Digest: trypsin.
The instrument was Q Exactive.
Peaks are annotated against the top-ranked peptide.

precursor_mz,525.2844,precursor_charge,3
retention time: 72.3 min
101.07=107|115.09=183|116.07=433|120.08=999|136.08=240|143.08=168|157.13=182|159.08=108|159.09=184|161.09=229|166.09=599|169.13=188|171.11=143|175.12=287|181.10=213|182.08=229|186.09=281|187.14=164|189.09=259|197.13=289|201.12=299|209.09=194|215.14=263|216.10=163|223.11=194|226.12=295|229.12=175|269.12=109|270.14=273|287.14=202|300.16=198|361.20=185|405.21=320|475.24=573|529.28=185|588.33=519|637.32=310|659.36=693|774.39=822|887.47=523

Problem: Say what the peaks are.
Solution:
- 159.09: W immonium
- 161.09: a2
- 175.12: y1
- 189.09: b2
- 269.12: int. ANT-H2O
- 270.14: b3-H2O
- 287.14: int. ANT
- 300.16: int. LDA
- 361.20: y2
- 475.24: y3
- 588.33: y4
- 659.36: y5
- 774.39: y6
- 887.47: y7

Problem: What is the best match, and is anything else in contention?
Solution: STVANTLLDALNWR, very strong, 99%

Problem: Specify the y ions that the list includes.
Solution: y1, y2, y3, y4, y5, y6 and y7.

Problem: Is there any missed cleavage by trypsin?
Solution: The peptide contains none.

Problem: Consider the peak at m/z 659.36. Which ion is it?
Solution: m/z 659.36 is due to y5, that is, the last 5 residues (ALNWR), charge 1+.

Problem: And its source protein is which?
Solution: Nitroreductase (Synpcc7942_1659, Q31MN0), residues 2 to 15.